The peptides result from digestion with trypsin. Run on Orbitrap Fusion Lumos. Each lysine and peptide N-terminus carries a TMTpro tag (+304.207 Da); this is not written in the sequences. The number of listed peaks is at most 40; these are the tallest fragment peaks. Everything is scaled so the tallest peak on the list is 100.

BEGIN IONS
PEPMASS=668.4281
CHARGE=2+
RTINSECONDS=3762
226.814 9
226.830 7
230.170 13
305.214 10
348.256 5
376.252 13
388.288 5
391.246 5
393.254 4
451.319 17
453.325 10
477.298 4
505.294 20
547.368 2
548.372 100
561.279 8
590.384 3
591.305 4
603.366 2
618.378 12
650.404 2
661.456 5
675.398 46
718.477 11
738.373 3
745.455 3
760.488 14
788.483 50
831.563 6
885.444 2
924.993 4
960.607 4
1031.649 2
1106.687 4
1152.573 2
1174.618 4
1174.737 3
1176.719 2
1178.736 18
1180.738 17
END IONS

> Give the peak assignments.
y1 +K = 451.319, y2 +P = 548.372, y3 +I = 661.456, y4 +G = 718.477, y5 +L = 831.563, y6 +E = 960.607, b1 +A = 376.252, b2 +E = 505.294, b3 +L = 618.378, b4 +G = 675.398, b5 +I = 788.483, a1 = 348.256, a2 = 477.298, a3 = 590.384, a5 = 760.488, whole tag = 305.214

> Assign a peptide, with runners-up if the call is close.
AELGIPK - 99%

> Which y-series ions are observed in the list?
y1, y2, y3, y4, y5 and y6.

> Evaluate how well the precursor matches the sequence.
The m/z should be 668.4282 in theory, so the error is -0.2 ppm.

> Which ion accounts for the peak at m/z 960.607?
The ion observed at m/z 960.607 is y6. It represents the last 6 residues (ELGIPK), charge 1+.

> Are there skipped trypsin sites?
There are none.